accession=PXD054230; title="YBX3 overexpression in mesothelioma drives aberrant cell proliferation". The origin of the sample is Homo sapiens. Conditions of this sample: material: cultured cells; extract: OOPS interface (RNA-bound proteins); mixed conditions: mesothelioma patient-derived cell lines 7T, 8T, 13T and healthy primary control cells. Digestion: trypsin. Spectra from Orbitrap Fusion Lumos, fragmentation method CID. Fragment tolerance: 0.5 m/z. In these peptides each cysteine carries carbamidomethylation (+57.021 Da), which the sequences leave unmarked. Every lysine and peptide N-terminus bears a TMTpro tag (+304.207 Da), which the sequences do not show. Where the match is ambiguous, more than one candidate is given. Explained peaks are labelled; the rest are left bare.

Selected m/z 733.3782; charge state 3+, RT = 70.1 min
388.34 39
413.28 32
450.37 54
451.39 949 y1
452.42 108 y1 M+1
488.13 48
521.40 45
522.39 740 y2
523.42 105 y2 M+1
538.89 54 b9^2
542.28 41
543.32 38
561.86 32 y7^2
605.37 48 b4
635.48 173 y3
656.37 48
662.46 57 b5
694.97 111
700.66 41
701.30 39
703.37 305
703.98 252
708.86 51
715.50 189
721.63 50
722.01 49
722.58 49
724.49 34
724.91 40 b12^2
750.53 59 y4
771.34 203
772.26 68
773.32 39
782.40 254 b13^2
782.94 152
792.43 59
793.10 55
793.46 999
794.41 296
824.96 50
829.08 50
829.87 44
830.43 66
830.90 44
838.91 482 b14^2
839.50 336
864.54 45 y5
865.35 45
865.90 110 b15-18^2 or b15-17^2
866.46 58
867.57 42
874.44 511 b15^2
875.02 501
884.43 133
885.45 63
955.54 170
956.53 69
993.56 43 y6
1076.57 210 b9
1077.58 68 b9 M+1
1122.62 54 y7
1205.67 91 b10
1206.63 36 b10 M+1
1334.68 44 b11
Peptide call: GGDAGM(ox)PGIEENDLAK
Estimated probability: 0.65
Other contenders: GGDAGMP(ox)GIEENDLAK - 0.35
Positional isomers that this scan does not fully resolve.
Source protein: Protein GOLM2 (GOLM2, Q6P4E1) | Location: 246-261 | Protein's organism: Homo sapiens